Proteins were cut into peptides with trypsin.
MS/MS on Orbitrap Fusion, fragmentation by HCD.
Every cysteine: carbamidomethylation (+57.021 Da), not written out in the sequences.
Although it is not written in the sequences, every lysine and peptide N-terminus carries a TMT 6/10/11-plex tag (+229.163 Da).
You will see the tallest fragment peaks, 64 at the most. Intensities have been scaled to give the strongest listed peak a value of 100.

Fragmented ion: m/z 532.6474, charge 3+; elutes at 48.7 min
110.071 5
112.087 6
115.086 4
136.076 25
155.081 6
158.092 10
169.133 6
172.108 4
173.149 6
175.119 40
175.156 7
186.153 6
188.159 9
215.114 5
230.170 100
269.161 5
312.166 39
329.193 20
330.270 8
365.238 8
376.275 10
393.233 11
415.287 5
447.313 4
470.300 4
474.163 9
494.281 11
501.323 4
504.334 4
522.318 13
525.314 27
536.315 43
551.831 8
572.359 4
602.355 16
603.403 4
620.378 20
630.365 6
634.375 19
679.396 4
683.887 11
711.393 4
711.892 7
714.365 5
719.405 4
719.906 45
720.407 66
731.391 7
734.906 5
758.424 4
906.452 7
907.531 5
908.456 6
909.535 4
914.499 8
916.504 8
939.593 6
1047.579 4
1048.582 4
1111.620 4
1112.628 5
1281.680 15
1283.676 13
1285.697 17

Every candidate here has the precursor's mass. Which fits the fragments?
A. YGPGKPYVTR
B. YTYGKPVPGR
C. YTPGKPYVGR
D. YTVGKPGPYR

YTYGKPVPGR, choice B.

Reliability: very strong, 99%
Fragment annotation: 230.170: whole tag, 536.315: b5^2, 175.119: y1, 312.166: y3-NH3, 525.314: y5, 136.076: imm Y, 329.193: y3, 634.375: b7^2, 602.355: y9^2, 393.233: b1, 494.281: b2, 158.092: y1-NH3, 365.238: a1, 551.831: y8^2, 939.593: y7, 112.087: imm R-NH3, 215.114: y2-NH3, 714.365: b4, 679.396: internal TYGK, 470.300: y7^2